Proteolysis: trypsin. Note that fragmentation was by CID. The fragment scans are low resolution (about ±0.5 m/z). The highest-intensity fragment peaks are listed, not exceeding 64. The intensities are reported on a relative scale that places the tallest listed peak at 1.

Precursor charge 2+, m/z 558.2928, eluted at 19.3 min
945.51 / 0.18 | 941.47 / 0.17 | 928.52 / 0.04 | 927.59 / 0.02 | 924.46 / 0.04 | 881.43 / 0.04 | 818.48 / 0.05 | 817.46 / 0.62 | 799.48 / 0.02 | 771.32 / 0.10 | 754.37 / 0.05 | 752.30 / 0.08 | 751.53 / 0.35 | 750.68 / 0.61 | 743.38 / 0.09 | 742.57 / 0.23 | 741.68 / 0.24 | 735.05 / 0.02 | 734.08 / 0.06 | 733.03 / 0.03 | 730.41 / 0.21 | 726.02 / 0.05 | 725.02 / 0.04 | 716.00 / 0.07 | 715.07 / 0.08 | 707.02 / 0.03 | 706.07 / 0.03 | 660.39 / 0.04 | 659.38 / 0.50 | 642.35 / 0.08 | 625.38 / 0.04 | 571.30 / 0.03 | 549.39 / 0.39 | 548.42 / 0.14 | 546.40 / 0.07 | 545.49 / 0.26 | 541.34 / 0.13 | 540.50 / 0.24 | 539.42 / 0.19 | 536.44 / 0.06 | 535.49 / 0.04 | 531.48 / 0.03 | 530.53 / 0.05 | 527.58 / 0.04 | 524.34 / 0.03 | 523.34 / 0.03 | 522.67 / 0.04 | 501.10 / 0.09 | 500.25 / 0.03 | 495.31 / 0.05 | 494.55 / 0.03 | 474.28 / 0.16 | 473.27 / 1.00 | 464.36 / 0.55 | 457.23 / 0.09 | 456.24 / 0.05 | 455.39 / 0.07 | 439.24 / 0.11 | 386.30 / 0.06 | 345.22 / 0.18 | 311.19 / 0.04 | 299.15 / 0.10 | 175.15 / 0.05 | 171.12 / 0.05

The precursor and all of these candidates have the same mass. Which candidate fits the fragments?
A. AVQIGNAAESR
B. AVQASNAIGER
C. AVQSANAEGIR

C. Counting the matched b and y ions gives 9 for A, 14 for B and 18 for C.

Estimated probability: 99%
Peak labels:
ion	m/z
y1	175.15
y3	345.22
y4	474.28
y5	545.49
y6	659.38
y7	730.41
y8	817.46
y9	945.51
y9^2+	473.27
b2	171.12
b3	299.15
b4	386.30
b5	457.23
b6	571.30
b7	642.35
b8	771.32
b10	941.47
y8-H2O	799.48
y9-NH3	928.52
y9-H2O^2+	464.36
b5-H2O	439.24
b7-NH3	625.38
b8-NH3	754.37
b10-NH3	924.46
precursor-H2O^2+	549.39
y5 isotope	546.40
y6 isotope	660.39
y8 isotope	818.48